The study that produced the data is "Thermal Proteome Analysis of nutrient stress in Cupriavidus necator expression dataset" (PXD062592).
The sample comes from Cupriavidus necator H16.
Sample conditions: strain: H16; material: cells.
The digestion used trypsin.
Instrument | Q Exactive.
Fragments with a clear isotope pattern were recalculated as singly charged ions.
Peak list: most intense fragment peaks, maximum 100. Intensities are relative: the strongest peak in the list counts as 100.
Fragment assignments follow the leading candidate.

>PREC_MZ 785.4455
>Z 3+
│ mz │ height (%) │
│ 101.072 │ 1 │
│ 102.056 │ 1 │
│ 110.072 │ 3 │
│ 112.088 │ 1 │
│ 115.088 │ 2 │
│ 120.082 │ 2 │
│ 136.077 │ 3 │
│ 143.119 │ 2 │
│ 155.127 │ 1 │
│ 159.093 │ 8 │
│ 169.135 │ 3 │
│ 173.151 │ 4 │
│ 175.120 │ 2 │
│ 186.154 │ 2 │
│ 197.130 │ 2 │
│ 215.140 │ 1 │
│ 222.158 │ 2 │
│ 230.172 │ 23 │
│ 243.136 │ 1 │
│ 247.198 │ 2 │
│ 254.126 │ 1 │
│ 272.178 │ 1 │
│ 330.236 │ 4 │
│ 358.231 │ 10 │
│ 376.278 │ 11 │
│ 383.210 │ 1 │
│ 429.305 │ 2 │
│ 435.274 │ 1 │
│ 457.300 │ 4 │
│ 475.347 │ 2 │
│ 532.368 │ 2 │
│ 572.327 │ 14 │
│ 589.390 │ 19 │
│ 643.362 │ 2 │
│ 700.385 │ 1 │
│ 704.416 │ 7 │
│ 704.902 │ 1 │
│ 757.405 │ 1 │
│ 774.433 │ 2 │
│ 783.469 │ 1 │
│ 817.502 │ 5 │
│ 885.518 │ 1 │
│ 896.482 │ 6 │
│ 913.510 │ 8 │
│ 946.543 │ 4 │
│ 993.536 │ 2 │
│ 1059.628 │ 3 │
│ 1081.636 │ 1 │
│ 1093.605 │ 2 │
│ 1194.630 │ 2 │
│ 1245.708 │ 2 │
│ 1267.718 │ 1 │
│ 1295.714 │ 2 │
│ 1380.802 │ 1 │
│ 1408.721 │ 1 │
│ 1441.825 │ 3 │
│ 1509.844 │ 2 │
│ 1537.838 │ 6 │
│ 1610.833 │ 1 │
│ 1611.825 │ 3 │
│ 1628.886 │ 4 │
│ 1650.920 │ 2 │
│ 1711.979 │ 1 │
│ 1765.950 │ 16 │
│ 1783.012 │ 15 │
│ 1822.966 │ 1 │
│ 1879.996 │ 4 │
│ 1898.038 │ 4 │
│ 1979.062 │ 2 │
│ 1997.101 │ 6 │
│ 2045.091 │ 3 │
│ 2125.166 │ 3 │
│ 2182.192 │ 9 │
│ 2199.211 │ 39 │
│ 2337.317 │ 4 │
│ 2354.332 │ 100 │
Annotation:
101.072 → imm(Q)
102.056 → imm(E)
112.088 → imm(R-NH3)
159.093 → imm(W)
169.135 → int PV-CO
197.130 → int PV
215.140 → int LE-CO
230.172 → intact tag
243.136 → int LE
330.236 → a1
358.231 → b1
376.278 → y1
383.210 → int PVW
429.305 → a2
457.300 → b2
475.347 → y2
532.368 → y3
572.327 → b3
589.390 → y4
643.362 → b4
700.385 → b5
704.416 → y5
704.902 → b11++
757.405 → b6
817.502 → y6
885.518 → a7
896.482 → b7-NH3
913.510 → b7
946.543 → y7
993.536 → b8-NH3
1059.628 → y8
1245.708 → y9
1267.718 → a10
1295.714 → b10
1441.825 → y11
1509.844 → a12
1537.838 → b12
1650.920 → b13
1711.979 → y14
1765.950 → b14
1783.012 → y15
1822.966 → b15
1879.996 → b16
1898.038 → y16
1979.062 → b17
1997.101 → y17
2354.332 → prec
Call: [+229.1629]-QVDAGGRPVWLEIDGGVK[+229.1629], probability 99%
Modified residues: a TMT 6/10/11-plex tag on the N-terminus and a TMT 6/10/11-plex tag on K18 | Theoretical neutral mass: 2353.3160 Da | Observed mass: 2353.315 Da | Order not fixed by the main ion series: P8-V9